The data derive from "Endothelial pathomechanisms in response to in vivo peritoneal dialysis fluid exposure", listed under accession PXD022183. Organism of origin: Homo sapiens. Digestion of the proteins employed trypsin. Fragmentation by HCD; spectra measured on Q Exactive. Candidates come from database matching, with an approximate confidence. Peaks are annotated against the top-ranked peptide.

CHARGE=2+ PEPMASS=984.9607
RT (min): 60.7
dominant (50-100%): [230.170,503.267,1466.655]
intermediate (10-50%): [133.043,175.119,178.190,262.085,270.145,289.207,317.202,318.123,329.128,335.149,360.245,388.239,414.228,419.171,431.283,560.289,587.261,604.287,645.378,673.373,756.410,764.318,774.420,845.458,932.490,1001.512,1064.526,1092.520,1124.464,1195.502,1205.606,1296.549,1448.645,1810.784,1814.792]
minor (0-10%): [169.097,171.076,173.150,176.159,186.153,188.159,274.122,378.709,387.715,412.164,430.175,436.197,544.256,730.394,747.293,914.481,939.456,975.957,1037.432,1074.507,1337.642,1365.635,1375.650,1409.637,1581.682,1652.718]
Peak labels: 175.119 y1 +R; 335.149 y2 +C[+57.0215]; 436.197 y3 +T; 604.287 y5 +PA; 764.318 y6 +C[+57.0215]; 1037.432 y8 +C[+57.0215]L; 1124.464 y9 +S; 1195.502 y10 +A; 1296.549 y11 +T; 1409.637 y12 +L; 1466.655 y13 +G; 1581.682 y14 +D; 1652.718 y15 +A; 317.202 b1 +[+229.1629]-S; 388.239 b2 +A; 503.267 b3 +D; 560.289 b4 +G; 673.373 b5 +L; 774.420 b6 +T; 845.458 b7 +A; 932.490 b8 +S; 1092.520 b9 +C[+57.0215]; 1205.606 b10 +L; 1365.635 b11 +C[+57.0215]; 318.123 y2-NH3; 419.171 y3-NH3; 587.261 y5-NH3; 747.293 y6-NH3; 1448.645 y13-H2O; 756.410 b6-H2O; 914.481 b8-H2O; 1074.507 b9-H2O; 289.207 a1; 360.245 a2; 645.378 a5; 1064.526 a9; 1337.642 a11; 975.957 precursor-H2O++; 169.097 PA internal; 262.085 TC[+57.0215] internal; 270.145 PAT internal; 274.122 C[+57.0215]L internal; 329.128 C[+57.0215]PA internal; 430.175 C[+57.0215]PAT internal; 133.043 imm C(cam); 230.170 whole tag
Peptide call: [+229.1629]-SADGLTASC[+57.0215]LC[+57.0215]PATC[+57.0215]R
Chance of being right: 0.99
Modifications: a TMT 6/10/11-plex tag on the N-terminus, carbamidomethylation on C9, carbamidomethylation on C11 and carbamidomethylation on C15 | Monoisotopic mass: 1967.9066 Da | Error: +0.1 ppm | Cleavages seen: 14 of 15 | Source protein: Agrin (AGRN, O00468) | Taxon: Homo sapiens | Measured neutral mass: 1967.907 Da